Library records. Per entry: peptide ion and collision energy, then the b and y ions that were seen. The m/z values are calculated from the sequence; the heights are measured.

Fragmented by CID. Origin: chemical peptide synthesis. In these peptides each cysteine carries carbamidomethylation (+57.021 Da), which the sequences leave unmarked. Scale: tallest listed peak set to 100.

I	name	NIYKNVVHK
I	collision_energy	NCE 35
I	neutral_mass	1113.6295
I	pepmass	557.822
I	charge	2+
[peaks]
(228.134 23) b_2 / (284.172 19) y_2 / (362.727 3) y_6++ / (366.706 1) b_6++ / (383.240 8) y_3
(391.198 23) b_3 / (444.259 81) y_7++ / (482.309 6) y_4 / (484.769 65) b_8++ / (500.801 19) y_8++
(519.293 6) b_4 / (596.352 38) y_5 / (633.336 3) b_5 / (724.446 34) y_6 / (732.404 8) b_6
(831.472 37) b_7 / (887.510 100) y_7 / (968.531 30) b_8
END

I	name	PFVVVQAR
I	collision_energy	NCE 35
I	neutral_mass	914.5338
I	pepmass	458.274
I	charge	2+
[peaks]
(175.119 2) y_1 / (245.128 51) b_2 / (246.156 12) y_2 / (336.214 1) y_6++ / (344.197 36) b_3
(374.215 15) y_3 / (409.748 3) y_7++ / (443.265 23) b_4 / (473.283 37) y_4 / (542.334 7) b_5
(572.352 80) y_5 / (670.392 4) b_6 / (671.420 100) y_6 / (741.429 2) b_7 / (818.488 14) y_7
END

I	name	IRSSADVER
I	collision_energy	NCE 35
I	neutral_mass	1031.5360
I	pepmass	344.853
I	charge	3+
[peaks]
(135.600 3) b_2++ / (152.584 2) y_2++ / (175.119 17) y_1 / (202.119 34) y_3++ / (222.632 8) b_4++
(258.150 45) b_5++ / (259.632 52) y_4++ / (270.192 8) b_2 / (295.151 10) y_5++ / (304.162 100) y_2
(315.664 87) b_6++ / (338.667 41) y_6++ / (357.224 5) b_3 / (365.198 39) b_7++ / (382.183 6) y_7++
(403.230 73) y_3 / (429.719 8) b_8++ / (444.257 56) b_4 / (460.233 19) y_8++ / (515.294 44) b_5
(518.257 64) y_4 / (589.294 4) y_5 / (630.321 36) b_6
END

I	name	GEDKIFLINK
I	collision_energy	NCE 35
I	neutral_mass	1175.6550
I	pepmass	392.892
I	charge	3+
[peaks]
(147.113 3) y_1 / (187.071 15) b_2 / (244.166 12) y_4++ / (261.156 10) y_2 / (272.142 2) b_5++
(302.098 2) b_3 / (317.700 27) y_5++ / (345.676 15) b_6++ / (374.240 52) y_3 / (402.219 8) b_7++
(430.193 7) b_4 / (438.289 4) y_7++ / (458.761 5) b_8++ / (487.324 39) y_4 / (495.803 100) y_8++
(515.782 5) b_9++ / (543.277 16) b_5 / (560.324 3) y_9++ / (634.392 10) y_5 / (690.346 12) b_6
(803.430 3) b_7
END

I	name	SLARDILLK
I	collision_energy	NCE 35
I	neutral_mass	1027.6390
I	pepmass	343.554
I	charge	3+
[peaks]
(201.123 9) b_2 / (328.690 1) b_6++ / (373.281 3) y_3 / (414.769 100) y_7++ / (471.311 4) y_8++
END

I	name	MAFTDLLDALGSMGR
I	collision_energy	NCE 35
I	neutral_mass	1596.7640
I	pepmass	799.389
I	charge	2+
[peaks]
(232.140 2) y_2 / (346.181 1) y_7++ / (350.153 4) b_3 / (363.181 9) y_3 / (450.213 31) y_4
(451.201 5) b_4 / (507.234 100) y_5 / (566.228 8) b_5 / (620.318 34) y_6 / (679.312 18) b_6
(691.356 34) y_7 / (698.350 12) y_13++ / (792.396 2) b_7 / (806.383 64) y_8 / (907.423 18) b_8
(919.467 48) y_9 / (978.460 26) b_9 / (1032.551 19) y_10 / (1091.544 61) b_10 / (1147.578 17) y_11
(1148.566 27) b_11 / (1235.598 9) b_12 / (1248.625 15) y_12 / (1366.638 6) b_13 / (1395.694 5) y_13
(1423.660 3) b_14
END

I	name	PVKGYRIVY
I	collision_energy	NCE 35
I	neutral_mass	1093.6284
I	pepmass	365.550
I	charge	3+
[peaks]
(182.081 34) y_1 / (197.128 6) b_2 / (281.150 4) y_2 / (325.223 2) b_3 / (351.208 8) b_6++
(357.203 2) y_5++ / (394.234 6) y_3 / (407.750 11) b_7++ / (449.761 6) y_7++ / (457.285 100) b_8++
(499.295 22) y_8++ / (550.335 1) y_4 / (770.420 2) y_6
END

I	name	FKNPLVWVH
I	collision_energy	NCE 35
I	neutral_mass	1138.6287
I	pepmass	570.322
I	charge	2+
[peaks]
(244.137 2) b_4++ / (255.145 5) y_2 / (270.650 1) y_4++ / (276.171 40) b_2 / (327.192 2) y_5++
(375.719 2) y_6++ / (390.214 43) b_3 / (432.740 3) y_7++ / (441.224 35) y_3 / (443.253 2) b_7++
(487.266 4) b_4 / (492.787 4) b_8++ / (496.787 10) y_8++ / (540.293 16) y_4 / (600.350 9) b_5
(653.377 6) y_5 / (699.419 27) b_6 / (750.430 100) y_6 / (864.473 90) y_7 / (885.498 7) b_7
(984.567 22) b_8
END

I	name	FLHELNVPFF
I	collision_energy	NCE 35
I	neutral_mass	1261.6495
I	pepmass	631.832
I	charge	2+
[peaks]
(261.160 9) b_2 / (313.155 6) y_2 / (410.207 77) y_3 / (475.758 9) b_8++ / (501.756 3) y_8++
(509.276 6) y_4 / (527.261 2) b_4 / (549.293 20) b_9++ / (623.319 5) y_5 / (640.345 2) b_5
(754.388 6) b_6 / (853.457 100) b_7 / (950.509 3) b_8 / (1097.578 5) b_9
END

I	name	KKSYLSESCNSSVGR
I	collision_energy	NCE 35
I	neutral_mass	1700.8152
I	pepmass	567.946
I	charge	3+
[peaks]
(172.618 1) b_3++ / (175.119 4) y_1 / (232.140 20) y_2 / (253.140 2) y_5++ / (257.197 6) b_2
(310.162 4) y_6++ / (331.209 24) y_3 / (344.229 2) b_3 / (390.177 15) y_7++ / (418.241 77) y_4
(433.693 23) y_8++ / (462.245 15) b_8++ / (498.214 5) y_9++ / (505.273 88) y_5 / (507.293 9) b_4
(541.730 41) y_10++ / (598.272 12) y_11++ / (599.282 40) b_10++ / (619.316 100) y_6 / (620.377 60) b_5
(642.798 30) b_11++ / (686.314 23) b_12++ / (707.409 22) b_6 / (723.320 11) y_13++ / (735.848 22) b_13++
(764.359 6) b_14++ / (779.346 39) y_7 / (787.367 33) y_14++ / (836.451 30) b_7 / (866.378 35) y_8
(923.483 11) b_8 / (995.421 4) y_9 / (1082.453 4) y_10 / (1083.514 2) b_9
END

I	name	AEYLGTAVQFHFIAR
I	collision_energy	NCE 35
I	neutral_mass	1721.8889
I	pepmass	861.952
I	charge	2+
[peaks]
(246.156 3) y_2 / (359.240 11) y_3 / (364.150 19) b_3 / (459.751 2) y_7++ / (477.234 4) b_4
(506.309 38) y_4 / (509.285 2) y_8++ / (534.256 3) b_5 / (544.804 3) y_9++ / (595.327 12) y_10++
(623.838 38) y_11++ / (635.304 5) b_6 / (643.367 56) y_5 / (680.380 24) y_12++ / (706.341 12) b_7
(761.912 89) y_13++ / (790.436 55) y_6 / (805.409 11) b_8 / (826.433 5) y_14++ / (918.494 100) y_7
(933.468 5) b_9 / (1017.563 88) y_8 / (1080.536 8) b_10 / (1088.600 57) y_9 / (1189.648 28) y_10
(1217.595 20) b_11 / (1246.669 75) y_11 / (1359.753 8) y_12 / (1364.663 12) b_12 / (1477.747 10) b_13
(1548.785 8) b_14
END

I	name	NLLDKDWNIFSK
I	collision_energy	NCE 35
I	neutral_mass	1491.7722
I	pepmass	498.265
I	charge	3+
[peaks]
(228.134 27) b_2 / (234.145 2) y_2 / (341.218 10) b_3 / (381.213 10) y_3 / (519.274 6) y_8++
(576.788 63) y_9++ / (584.340 2) b_5 / (608.340 6) y_5 / (633.330 100) y_10++ / (689.872 8) y_11++
END

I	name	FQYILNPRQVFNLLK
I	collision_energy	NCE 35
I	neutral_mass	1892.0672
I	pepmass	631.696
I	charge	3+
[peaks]
(276.134 9) b_2 / (439.198 3) b_3 / (552.282 1) b_4 / (557.840 4) y_9++ / (614.862 5) y_10++
(671.404 10) y_11++ / (727.946 14) y_12++ / (809.477 100) y_13++ / (873.988 1) b_14++
END